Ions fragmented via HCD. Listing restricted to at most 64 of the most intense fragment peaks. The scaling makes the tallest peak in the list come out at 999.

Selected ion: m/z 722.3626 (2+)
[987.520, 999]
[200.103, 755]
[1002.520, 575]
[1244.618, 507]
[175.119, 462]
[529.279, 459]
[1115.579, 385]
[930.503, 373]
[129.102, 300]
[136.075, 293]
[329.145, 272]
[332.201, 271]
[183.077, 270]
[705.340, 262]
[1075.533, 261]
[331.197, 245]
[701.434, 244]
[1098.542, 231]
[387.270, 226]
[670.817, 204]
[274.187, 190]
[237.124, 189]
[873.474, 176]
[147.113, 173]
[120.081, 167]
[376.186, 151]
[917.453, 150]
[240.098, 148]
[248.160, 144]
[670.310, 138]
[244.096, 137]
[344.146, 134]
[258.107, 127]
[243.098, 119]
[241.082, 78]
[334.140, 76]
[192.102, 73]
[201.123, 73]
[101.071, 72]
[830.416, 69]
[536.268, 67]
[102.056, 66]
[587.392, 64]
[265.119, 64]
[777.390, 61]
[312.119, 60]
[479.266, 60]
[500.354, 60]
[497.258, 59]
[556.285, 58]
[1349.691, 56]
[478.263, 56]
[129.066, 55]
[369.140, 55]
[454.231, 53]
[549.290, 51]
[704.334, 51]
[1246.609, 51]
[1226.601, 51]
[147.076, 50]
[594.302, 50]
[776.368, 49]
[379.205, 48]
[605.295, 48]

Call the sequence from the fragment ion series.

With a charge of 2+, the precursor at m/z 722.3626 amounts to 1442.711 Da as a neutral molecule.

y series, C-terminal end first, starting from the mass of water plus a proton (19.018):
y1 175.119: +156.101 = R
y2 274.187: +99.068 = V
y3 387.270: +113.083 = L/I
y4 500.354: +113.084 = L/I
y5 587.392: +87.038 = S
y6 701.434: +114.042 = N
y8 873.474: +172.040 = a gap, perhaps D + G
y9 930.503: +57.029 = G
y10 987.520: +57.017 = G
y11 1115.579: +128.059 = Q
y12 1244.618: +129.039 = E
Beyond the last y ion, up to the whole peptide (MH+): 199.10 = a gap, perhaps A + Q

The b ladder begins at 1.007 (a proton) and is read from the N-terminus:
b2 200.103: +199.096 = a gap, perhaps A + Q
b3 329.145: +129.042 = E

Combined: [gap 199.096]EQGG[gap 172.040]NSLLVR. These steps give only the mass of each gap. I and L are not distinguished.

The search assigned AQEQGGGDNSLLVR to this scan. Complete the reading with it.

- AQ: calculated 199.096, observed 199.096
- GD: calculated 172.048, observed 172.040
Whole peptide: calculated 1442.711 Da, measured 1442.711.

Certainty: 99%
What each peak is:
- imm Q, 101.071
- imm E, 102.056
- y1+, 175.119
- b2-NH3+, 183.077
- b2+, 200.103
- int(SL), 201.123
- int(QE-H2O), 240.098
- int(QE), 258.107
- y2+, 274.187
- b3-NH3+, 312.119
- b3+, 329.145
- y3+, 387.270
- y4+, 500.354
- y11-H2O++, 549.290
- y5+, 587.392
- y6+, 701.434
- y8+, 873.474
- y9+, 930.503
- y10+, 987.520
- y11-NH3+, 1098.542
- y11+, 1115.579
- y12-H2O+, 1226.601
- y12+, 1244.618